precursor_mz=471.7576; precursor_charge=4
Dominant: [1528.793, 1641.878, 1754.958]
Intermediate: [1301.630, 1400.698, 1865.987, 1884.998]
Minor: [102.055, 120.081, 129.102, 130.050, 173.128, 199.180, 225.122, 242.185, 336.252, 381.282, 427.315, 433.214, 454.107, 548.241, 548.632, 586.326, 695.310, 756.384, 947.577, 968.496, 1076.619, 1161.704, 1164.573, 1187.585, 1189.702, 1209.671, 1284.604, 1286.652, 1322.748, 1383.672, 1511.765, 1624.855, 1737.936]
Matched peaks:
433.214	y4
548.241	y5 +D
695.310	y6 +F
1164.573	y10
1301.630	y11 +H
1400.698	y12 +V
1528.793	y13 +K
1641.878	y14 +L
1754.958	y15 +I
130.050	b1 +[+42.0106]-S
947.577	b8
1076.619	b9 +E
1189.702	b10 +I
1284.604	y11-17
1383.672	y12-17
1511.765	y13-17
756.384	y13-17^2
1624.855	y14-17
1737.936	y15-17
225.122	b2-18
102.055	a1
1161.704	a10
242.185	int(LK)
120.081	Imm-F
Hits:
- [+42.0106]-SILKVHAREIFDSRGN [high]
PTMs: acetylation on the N-terminus | Chemical formula: C82H134N26O25 | Calculated mass: 1883.0013 Da | Share of listed intensity explained: 81% | Bonds covered: 11 of 15 | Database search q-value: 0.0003 | Protein match: Alpha-enolase (ENO1, Q9XSJ4) | Species: Bos taurus

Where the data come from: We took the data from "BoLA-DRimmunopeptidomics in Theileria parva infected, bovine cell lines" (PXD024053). Species of origin: Bos taurus. These peptides were analyzed without prior protease digestion.